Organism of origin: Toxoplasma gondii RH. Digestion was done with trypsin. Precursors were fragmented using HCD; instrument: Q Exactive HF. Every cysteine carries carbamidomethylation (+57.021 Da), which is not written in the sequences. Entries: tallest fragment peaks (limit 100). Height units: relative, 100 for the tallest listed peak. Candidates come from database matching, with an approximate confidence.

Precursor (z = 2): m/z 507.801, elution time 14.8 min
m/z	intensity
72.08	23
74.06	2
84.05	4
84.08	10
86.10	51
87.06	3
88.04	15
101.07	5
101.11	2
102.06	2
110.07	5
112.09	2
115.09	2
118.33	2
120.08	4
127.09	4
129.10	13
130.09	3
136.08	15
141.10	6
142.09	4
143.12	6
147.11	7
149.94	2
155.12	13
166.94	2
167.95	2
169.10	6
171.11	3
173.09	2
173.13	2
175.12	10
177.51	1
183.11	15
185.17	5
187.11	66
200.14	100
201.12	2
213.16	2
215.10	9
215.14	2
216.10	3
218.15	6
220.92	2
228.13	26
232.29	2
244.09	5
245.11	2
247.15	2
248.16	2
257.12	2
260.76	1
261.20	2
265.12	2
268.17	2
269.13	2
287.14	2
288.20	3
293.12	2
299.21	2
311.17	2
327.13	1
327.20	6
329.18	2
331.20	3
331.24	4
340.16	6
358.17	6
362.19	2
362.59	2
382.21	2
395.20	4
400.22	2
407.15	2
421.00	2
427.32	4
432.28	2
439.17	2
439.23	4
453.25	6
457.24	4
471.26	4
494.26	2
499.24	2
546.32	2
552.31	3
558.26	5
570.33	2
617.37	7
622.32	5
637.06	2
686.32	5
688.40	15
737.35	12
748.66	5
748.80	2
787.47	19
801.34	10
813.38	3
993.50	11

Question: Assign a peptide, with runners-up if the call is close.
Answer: {"NIVAANTIAK": "secure"}

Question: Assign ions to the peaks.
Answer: 200.14 -> a2; 86.10 -> L/I immonium; 228.13 -> b2; 72.08 -> V immonium; 787.47 -> y8; 688.40 -> y7; 129.10 -> y1-H2O; 84.08 -> K-NH3 immonium; 147.11 -> y1; 617.37 -> y6; 218.15 -> y2; 358.17 -> int(AANT); 327.20 -> b3; 143.12 -> int(VA-CO); 185.17 -> int(IV-CO); 331.24 -> y3; 171.11 -> int(VA); 216.10 -> int(NT); 87.06 -> a1; 130.09 -> y1-NH3; 215.14 -> int(TI); 269.13 -> int(ANT-H2O); 257.12 -> int(AAN); 432.28 -> y4; 201.12 -> y2-NH3; 546.32 -> y5; 329.18 -> int(NTI); 299.21 -> a3; 311.17 -> int(NTI-H2O); 287.14 -> int(ANT); 101.11 -> K immonium; 213.16 -> int(IV); 74.06 -> T immonium

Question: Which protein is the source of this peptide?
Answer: M16 family peptidase, putative (BN1205_017120, A0A0F7UYU2), residues 891 to 900 (other genes whose proteins hold it: 1).

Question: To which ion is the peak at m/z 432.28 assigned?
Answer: m/z 432.28 corresponds to y4, i.e. the last 4 residues (TIAK), charge 1+.

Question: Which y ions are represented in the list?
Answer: y1, y2, y3, y4, y5, y6, y7 and y8.

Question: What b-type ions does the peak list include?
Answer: b2 and b3.